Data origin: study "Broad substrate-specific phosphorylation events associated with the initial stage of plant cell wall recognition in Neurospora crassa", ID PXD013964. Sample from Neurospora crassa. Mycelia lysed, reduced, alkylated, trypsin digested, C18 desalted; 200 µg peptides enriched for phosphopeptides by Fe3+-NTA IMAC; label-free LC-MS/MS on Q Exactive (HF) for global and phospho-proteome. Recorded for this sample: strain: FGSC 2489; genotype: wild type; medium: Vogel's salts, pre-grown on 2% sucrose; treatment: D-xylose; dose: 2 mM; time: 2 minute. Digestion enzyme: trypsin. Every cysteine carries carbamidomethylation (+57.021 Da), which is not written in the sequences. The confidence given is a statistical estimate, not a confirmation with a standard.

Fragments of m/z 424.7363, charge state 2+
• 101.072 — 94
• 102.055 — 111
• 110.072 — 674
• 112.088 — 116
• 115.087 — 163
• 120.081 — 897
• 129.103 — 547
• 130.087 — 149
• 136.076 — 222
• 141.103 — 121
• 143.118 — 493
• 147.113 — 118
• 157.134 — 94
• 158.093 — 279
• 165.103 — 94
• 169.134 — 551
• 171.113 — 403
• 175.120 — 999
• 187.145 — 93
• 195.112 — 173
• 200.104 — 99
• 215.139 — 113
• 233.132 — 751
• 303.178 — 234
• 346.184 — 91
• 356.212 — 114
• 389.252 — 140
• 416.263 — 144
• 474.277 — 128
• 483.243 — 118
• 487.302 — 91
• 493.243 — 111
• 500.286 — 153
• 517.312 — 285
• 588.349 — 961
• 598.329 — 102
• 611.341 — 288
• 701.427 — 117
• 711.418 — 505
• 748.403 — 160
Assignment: M[+15.9949]IAQTIR
Reliability: near certain, 99%
PTMs: oxidation on M1
Formula: C35H65N11O11S
Calculated mass: 847.4586 Da
Precursor mass error: -0.6 ppm
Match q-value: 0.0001
Source protein: Uncharacterized protein (NCU07287, Q7S980)
Location: 190-196
Organism: Neurospora crassa
Measured neutral mass: 847.458 Da
Order not fixed by the main ion series: T5-I6
Peak assignments: {"y1": 175.120, "y3": 389.252, "y4": 517.312, "y5": 588.349, "y6": 701.427, "y1-17": 158.093, "y4-17": 500.286, "a2": 233.132, "imm. Q": 101.072, "imm. R-17": 112.088}